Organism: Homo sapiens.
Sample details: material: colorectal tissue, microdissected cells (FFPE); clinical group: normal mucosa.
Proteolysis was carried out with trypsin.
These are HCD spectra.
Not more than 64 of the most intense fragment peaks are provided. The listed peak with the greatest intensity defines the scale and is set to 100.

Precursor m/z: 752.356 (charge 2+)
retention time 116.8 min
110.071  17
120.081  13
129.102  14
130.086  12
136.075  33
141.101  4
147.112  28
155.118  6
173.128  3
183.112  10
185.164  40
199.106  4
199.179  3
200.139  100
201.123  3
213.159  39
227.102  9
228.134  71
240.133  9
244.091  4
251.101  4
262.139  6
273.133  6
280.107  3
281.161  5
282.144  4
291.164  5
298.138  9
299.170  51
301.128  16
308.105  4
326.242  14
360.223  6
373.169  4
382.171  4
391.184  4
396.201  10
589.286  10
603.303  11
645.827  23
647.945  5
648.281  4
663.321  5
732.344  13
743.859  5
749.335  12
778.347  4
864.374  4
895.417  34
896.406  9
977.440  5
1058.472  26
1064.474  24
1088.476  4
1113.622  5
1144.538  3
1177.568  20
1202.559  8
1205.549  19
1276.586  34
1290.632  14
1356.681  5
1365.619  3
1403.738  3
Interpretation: NIAFYYENENVK (prob. 99%)
Formula: C69H98N16O22
Calculated mass: 1502.7042 Da
Explained intensity: 54%
Cleavages seen: 8 of 11
Species: Homo sapiens
Precursor neutral mass: 1502.697 Da
Order taken from the database: N1-I2, N8-E9, N10-V11
Assignments:
- F immonium, 120.08
- y1-H2O, 129.10
- y1-NH3, 130.09
- Y immonium, 136.08
- y1, 147.11
- a2, 200.14
- b2, 228.13
- internal-EN, 244.09
- b3-H2O, 281.16
- b3-NH3, 282.14
- b3, 299.17
- y3, 360.22
- y5, 603.30
- y6, 732.34
- parent-NH3^2, 743.86
- y7, 895.42
- y8, 1058.47
- y9, 1205.55
- y10, 1276.59